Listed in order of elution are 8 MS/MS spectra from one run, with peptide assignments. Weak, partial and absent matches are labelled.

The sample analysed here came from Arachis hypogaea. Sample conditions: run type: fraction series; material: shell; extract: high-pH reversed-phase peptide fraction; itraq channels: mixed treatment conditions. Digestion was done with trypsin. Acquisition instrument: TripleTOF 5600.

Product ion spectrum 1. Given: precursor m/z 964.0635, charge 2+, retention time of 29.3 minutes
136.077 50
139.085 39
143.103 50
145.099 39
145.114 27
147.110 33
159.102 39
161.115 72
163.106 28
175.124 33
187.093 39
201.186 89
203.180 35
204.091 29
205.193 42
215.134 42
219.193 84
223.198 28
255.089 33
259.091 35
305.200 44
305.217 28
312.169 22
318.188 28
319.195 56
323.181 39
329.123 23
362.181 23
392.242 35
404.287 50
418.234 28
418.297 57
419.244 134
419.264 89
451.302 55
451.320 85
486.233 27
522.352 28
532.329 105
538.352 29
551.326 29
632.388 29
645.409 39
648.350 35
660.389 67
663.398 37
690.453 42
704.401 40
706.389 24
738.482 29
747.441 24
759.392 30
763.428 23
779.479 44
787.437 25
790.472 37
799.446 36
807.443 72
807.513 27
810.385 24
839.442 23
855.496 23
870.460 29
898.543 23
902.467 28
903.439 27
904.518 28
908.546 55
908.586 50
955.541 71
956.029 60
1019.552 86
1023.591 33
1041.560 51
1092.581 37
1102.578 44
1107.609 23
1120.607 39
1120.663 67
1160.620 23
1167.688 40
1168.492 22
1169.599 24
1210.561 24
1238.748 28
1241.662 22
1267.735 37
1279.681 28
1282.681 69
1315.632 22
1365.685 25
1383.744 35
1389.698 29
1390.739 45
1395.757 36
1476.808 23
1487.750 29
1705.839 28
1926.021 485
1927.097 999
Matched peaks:
| m/z | ion |
|---|---|
| 451.320 | y1 |
| 532.329 | b2 |
| 538.352 | y2 |
| 660.389 | b3 |
| 904.518 | b5 |
| 908.586 | y6 |
| 955.541 | precursor-NH3++ |
| 1019.552 | b6 |
| 1023.591 | y7 |
| 1120.663 | y8 |
| 1267.735 | y9 |
| 1395.757 | y10 |
| 1476.808 | b11 |
Sequences that fit:
1. (itraq8)-NIQFPN(deam)GISLSK(itraq8) | 0.60

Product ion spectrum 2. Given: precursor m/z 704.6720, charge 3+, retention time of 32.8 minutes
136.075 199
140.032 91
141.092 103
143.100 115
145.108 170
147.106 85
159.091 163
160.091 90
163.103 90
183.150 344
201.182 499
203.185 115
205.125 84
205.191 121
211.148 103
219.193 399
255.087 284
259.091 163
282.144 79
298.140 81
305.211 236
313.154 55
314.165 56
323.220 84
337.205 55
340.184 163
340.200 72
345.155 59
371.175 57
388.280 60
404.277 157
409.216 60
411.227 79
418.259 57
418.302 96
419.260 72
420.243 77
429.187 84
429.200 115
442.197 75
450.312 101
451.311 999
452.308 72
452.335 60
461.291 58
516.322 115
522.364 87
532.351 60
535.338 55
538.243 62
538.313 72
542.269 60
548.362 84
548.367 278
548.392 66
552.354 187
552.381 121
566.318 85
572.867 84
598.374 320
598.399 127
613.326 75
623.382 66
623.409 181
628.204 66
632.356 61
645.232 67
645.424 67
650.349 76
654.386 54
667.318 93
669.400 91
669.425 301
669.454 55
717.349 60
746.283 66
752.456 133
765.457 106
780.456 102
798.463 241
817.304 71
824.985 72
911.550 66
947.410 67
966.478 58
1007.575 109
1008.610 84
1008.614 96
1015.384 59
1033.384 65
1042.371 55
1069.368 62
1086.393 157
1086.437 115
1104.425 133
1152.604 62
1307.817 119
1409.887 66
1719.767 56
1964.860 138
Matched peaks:
| m/z | ion |
|---|---|
| 159.091 | immonium W |
| 305.211 | intact tag |
| 411.227 | internal-APIE |
| 451.311 | y1 |
| 628.204 | b6-NH3 |
| 645.232 | b6 |
| 669.425 | y3 |
| 746.283 | b7 |
| 780.456 | y4-H2O |
| 798.463 | y4 |
| 817.304 | b8 |
| 911.550 | y5 |
| 1008.610 | y6 |
| 1015.384 | b10-H2O |
| 1033.384 | b10 |
| 1086.393 | b11-H2O |
| 1104.425 | b11 |
Sequences that fit:
1. GDGDNWTADTAPIEAFK(itraq8) | 0.99

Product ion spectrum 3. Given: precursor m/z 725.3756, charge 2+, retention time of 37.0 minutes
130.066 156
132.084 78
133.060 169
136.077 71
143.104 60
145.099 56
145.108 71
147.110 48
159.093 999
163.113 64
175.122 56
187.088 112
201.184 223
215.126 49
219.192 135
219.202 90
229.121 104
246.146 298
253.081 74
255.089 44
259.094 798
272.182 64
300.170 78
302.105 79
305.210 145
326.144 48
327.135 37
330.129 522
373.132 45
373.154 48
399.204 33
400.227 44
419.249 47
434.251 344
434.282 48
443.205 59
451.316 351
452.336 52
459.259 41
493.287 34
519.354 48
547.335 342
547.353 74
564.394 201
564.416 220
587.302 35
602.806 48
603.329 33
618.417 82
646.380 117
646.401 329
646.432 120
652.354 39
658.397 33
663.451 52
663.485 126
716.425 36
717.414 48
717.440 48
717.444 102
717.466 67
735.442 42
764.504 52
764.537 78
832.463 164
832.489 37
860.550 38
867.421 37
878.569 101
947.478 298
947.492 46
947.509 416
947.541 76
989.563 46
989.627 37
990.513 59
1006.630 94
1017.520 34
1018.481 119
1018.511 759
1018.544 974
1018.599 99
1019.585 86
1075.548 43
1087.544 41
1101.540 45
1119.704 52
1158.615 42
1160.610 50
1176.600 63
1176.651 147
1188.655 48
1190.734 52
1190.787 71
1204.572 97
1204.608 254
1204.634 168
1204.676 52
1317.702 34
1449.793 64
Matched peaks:
| m/z | ion |
|---|---|
| 133.060 | y1 |
| 159.093 | immonium W |
| 229.121 | y2-NH3 |
| 246.146 | y2 |
| 305.210 | intact tag |
| 373.132 | internal-ADDA |
| 434.251 | b1 |
| 519.354 | a2 |
| 547.335 | b2 |
| 618.417 | a3 |
| 646.401 | b3 |
| 717.444 | b4 |
| 832.463 | b5 |
| 947.492 | b6 |
| 1018.544 | b7 |
| 1204.608 | b8 |
| 1317.702 | b9 |
Sequences that fit:
1. (itraq8)-ELVADDAWLN | 0.99

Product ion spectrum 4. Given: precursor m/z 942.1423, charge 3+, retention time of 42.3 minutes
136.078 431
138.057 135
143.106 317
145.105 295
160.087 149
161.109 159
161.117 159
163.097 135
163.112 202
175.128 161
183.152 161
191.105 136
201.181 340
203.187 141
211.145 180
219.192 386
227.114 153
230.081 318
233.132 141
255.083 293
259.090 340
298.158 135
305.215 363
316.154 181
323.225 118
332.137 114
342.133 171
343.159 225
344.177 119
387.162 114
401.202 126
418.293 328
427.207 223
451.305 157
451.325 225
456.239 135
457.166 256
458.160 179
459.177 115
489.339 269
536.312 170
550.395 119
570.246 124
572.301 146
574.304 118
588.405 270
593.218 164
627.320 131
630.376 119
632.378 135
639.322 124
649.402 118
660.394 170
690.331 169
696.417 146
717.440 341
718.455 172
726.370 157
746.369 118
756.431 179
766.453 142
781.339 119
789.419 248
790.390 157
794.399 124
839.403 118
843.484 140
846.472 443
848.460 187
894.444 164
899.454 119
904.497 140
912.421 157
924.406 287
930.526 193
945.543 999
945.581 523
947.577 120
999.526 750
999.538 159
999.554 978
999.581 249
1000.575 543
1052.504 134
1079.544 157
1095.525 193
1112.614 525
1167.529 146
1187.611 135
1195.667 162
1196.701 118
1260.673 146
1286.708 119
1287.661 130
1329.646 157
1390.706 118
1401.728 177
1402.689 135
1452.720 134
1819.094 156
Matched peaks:
| m/z | ion |
|---|---|
| 136.078 | immonium Y |
| 305.215 | intact tag |
| 401.202 | internal-LSEA |
| 418.293 | b1 |
| 489.339 | b2 |
| 588.405 | b3 |
| 717.440 | b4 |
| 789.419 | y7 |
| 846.472 | b5 |
| 945.543 | b6 |
| 999.554 | y9 |
| 1112.614 | y10 |
| 1195.667 | y11-CH4SO |
| 1401.728 | b10 |
Sequences that fit:
1. (itraq8)-LAVEEVPEDDYM(ox)LPLSEAEVVR selected as M+1 | 0.70

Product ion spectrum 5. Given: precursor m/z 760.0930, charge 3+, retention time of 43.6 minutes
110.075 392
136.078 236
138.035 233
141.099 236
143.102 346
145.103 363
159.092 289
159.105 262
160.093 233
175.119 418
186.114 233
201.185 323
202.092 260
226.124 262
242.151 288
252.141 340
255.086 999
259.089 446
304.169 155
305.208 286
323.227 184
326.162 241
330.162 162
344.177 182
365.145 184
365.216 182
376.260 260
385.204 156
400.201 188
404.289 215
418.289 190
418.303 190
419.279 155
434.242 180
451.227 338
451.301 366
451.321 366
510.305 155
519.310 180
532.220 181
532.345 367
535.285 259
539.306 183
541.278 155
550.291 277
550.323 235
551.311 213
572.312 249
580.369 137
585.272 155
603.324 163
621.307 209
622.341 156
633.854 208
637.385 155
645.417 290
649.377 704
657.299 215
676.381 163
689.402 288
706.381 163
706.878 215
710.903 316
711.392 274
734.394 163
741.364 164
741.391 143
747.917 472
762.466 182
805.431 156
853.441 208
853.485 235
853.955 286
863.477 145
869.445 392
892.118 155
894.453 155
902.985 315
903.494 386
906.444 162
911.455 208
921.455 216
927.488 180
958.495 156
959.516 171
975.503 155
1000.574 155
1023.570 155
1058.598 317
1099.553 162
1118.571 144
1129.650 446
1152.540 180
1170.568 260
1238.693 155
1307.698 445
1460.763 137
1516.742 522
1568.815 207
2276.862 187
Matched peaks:
| m/z | ion |
|---|---|
| 305.208 | intact tag |
| 344.177 | y3-NH3 |
| 532.345 | b2 |
| 633.854 | b9++ |
| 645.417 | b3 |
| 747.917 | b11++ |
| 902.985 | b14++ |
| 903.494 | b14++ isotope |
| 1023.570 | b16++ |
| 1058.598 | b7 |
| 1129.650 | b8 |
Sequences that fit:
1. (itraq8)-NLILQGDAHIDPNVLQLT | 0.50

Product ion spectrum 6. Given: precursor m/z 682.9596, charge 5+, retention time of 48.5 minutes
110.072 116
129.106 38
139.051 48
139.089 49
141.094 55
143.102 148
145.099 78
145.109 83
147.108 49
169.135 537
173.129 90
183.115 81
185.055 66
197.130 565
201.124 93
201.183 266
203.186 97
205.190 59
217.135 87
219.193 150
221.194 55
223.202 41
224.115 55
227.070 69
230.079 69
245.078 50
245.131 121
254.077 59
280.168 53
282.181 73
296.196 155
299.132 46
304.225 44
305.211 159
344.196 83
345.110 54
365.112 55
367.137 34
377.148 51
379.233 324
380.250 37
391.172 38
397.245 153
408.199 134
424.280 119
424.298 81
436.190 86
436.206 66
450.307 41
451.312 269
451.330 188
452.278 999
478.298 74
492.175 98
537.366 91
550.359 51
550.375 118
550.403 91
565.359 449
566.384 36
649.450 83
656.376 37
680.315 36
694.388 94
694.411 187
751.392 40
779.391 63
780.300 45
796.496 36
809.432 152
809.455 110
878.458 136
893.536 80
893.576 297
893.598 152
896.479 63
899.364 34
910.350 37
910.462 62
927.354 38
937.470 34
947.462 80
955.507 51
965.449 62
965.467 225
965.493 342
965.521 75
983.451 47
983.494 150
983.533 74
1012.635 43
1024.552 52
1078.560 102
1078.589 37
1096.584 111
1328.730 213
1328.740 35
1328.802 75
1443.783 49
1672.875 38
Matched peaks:
| m/z | ion |
|---|---|
| 110.072 | immonium H |
| 296.196 | internal-PVV |
| 299.132 | internal-PSN |
| 305.211 | intact tag |
| 344.196 | internal-PFV |
| 397.245 | internal-SIPV |
| 424.280 | a1 |
| 436.190 | internal-PSNH |
| 451.312 | y1 |
| 452.278 | b1 |
| 537.366 | a2 |
| 565.359 | b2 |
| 649.450 | y3 |
| 656.376 | y9-NH3++ |
| 680.315 | internal-PSNHPF |
| 694.411 | b3 |
| 809.432 | b4 |
| 878.458 | b5-H2O |
| 893.576 | y5 |
| 896.479 | b5 |
| 910.462 | y13++ |
| 965.493 | b6-H2O |
| 983.494 | b6 |
| 1078.560 | b7-H2O |
| 1096.584 | b7 |
| 1328.740 | y9 |
| 1443.783 | y10 |
| 1672.875 | y12 |
Sequences that fit:
1. (itraq8)-FIEDSSIPVVTVFNN(deam)DPSNHPFVVK(itraq8) | 0.50
2. (itraq8)-FIEDSSIPVVTVFN(deam)NDPSNHPFVVK(itraq8) | 0.40

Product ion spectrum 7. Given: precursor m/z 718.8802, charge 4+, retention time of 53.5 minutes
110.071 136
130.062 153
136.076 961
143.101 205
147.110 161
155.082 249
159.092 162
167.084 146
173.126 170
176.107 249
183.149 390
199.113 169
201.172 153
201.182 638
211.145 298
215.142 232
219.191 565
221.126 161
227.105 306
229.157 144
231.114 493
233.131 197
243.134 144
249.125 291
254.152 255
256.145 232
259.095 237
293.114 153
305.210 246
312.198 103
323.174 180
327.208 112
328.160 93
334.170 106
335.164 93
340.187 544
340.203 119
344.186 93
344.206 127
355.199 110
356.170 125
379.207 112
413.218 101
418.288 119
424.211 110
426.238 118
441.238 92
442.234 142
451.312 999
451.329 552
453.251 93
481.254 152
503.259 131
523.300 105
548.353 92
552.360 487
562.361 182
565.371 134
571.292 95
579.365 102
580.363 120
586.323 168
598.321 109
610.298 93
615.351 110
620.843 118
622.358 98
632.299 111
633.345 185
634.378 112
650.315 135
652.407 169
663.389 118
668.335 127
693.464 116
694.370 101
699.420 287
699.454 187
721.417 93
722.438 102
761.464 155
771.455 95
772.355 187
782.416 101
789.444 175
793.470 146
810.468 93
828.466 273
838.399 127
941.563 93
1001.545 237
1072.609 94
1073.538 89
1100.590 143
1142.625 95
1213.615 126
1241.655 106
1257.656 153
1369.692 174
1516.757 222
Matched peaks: nothing assigned
Sequences that fit: no reliable match

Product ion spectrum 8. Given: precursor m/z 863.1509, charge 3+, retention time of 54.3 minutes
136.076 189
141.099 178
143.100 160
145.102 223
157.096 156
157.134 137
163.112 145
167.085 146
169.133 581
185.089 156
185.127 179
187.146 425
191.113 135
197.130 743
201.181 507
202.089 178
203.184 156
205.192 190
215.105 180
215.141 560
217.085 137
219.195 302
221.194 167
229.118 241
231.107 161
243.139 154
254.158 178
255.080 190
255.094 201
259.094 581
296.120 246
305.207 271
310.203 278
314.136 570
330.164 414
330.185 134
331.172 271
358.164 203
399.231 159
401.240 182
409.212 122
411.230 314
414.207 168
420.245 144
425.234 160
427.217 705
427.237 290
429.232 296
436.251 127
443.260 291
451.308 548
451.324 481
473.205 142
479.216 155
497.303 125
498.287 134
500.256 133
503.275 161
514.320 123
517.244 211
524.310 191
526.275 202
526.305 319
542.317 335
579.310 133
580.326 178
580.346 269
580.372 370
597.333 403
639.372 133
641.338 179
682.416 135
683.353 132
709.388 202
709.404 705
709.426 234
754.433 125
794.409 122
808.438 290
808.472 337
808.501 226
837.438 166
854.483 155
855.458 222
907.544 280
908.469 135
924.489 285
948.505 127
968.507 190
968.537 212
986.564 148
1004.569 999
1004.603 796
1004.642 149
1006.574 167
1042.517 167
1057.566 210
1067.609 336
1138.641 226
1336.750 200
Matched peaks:
| m/z | ion |
|---|---|
| 187.146 | a2 |
| 197.130 | b2-H2O |
| 215.141 | b2 |
| 314.136 | internal-PSE |
| 358.164 | internal-VEE |
| 425.234 | b4-H2O |
| 443.260 | b4 |
| 451.324 | y1 |
| 524.310 | b5-H2O |
| 542.317 | b5 |
| 580.372 | y2 |
| 597.333 | internal-PSELVA |
| 639.372 | b6 |
| 709.404 | y3 |
| 808.472 | y4 |
| 837.438 | b8-H2O |
| 855.458 | b8 |
| 907.544 | y5 |
| 968.537 | b9 |
| 986.564 | y6-H2O |
| 1004.603 | y6 |
| 1067.609 | b10 |
| 1138.641 | b11 |
Sequences that fit:
1. ITLDVPSELVALSNMPVVEEK(itraq8) | 0.99